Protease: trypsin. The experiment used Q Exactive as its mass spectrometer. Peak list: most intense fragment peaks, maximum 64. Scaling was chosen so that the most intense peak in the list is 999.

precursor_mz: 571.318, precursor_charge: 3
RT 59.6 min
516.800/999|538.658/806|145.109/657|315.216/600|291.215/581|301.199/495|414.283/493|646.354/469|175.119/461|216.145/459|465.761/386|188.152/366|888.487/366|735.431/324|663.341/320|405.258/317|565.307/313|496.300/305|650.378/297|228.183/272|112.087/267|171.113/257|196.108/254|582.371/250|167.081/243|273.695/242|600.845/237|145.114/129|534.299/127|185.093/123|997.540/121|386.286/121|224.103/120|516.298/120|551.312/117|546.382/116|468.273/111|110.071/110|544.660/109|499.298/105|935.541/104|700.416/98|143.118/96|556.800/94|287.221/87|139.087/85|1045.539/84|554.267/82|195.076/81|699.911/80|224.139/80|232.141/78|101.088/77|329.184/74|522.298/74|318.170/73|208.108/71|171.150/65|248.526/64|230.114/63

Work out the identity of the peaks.
291.215,y1 +K(itraq4)
405.258,y2 +N
534.299,y3 +E
663.341,y4 +E
935.541,y5 +K(itraq4)
468.273,y5++
516.800,y6++ +P
216.145,b1 +(itraq4)-A
315.216,b2 +V
414.283,b3 +V
551.312,y7-H3PO4++
600.845,y8-H3PO4++
650.378,y9-H3PO4++
699.911,y10-H3PO4++
582.371,b5-H3PO4
188.152,a1
287.221,a2
386.286,a3
538.658,prec-H3PO4+++
565.307,prec-H2O+++
499.298,PK(itraq4)E internal
145.109,whole tag
700.416,y10-H3PO4++ M+1

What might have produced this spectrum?
(itraq4)-AVVVS(ph)PK(itraq4)EENK(itraq4) [very high, 99%]

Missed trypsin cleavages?
It contains 1, located after K7.

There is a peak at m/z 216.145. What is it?
m/z 216.145 is due to b1, that is, the first residue (A), charge 1+.

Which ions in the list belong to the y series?
y1, y2, y3, y4, y5 and y6.

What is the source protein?
Cyclin-K (Ccnk, O88874), residues 337 to 347.